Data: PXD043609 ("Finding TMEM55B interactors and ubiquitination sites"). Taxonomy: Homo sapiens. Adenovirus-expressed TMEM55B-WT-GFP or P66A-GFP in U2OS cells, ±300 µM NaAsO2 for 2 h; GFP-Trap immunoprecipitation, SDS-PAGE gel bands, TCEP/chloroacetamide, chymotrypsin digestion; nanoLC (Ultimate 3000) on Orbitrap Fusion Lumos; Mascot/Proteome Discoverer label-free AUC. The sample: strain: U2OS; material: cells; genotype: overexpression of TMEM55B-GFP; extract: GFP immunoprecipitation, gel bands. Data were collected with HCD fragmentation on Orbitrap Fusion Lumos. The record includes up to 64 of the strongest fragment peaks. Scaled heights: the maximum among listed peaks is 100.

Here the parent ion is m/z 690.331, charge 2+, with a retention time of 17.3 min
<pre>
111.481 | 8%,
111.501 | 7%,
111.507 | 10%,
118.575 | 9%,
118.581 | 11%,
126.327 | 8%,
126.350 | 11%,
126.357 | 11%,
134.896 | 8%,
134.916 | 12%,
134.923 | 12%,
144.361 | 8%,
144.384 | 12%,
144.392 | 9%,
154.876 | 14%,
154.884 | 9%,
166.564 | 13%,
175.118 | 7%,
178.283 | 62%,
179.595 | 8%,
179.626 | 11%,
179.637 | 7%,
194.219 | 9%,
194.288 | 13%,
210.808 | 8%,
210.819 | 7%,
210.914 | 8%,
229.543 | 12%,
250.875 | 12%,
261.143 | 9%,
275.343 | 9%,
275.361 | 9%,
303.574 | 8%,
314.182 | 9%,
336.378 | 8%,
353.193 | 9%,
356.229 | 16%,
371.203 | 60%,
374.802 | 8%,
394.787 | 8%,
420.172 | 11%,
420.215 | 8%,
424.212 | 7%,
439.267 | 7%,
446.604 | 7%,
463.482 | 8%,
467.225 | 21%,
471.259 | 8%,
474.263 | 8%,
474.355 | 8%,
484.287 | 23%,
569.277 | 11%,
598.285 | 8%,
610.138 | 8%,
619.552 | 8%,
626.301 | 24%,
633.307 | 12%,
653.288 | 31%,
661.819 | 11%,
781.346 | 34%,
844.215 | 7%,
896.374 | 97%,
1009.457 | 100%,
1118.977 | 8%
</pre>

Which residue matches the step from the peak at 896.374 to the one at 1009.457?
For a gap of 113.083, the match is leucine or isoleucine (L/I), with residue mass 113.084.

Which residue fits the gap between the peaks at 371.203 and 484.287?
A residue mass of 113.084, that of leucine or isoleucine (L/I), matches the observed gap of 113.084.

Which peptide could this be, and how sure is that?
GAK[+114.0429]LDQGEYER
Reliability: 99%
Alternative assignments: none

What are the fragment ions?
175.118 → y1+
467.225 → y3+
653.288 → y5+
781.346 → y6+
896.374 → y7+
1009.457 → y8+
626.301 → y9++
661.819 → y10++
371.203 → b3+
484.287 → b4+
353.193 → b3-H2O+
314.182 → int. AK[+114.0429]
356.229 → int. K[+114.0429]L
471.259 → int. K[+114.0429]LD

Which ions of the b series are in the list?
b3 and b4.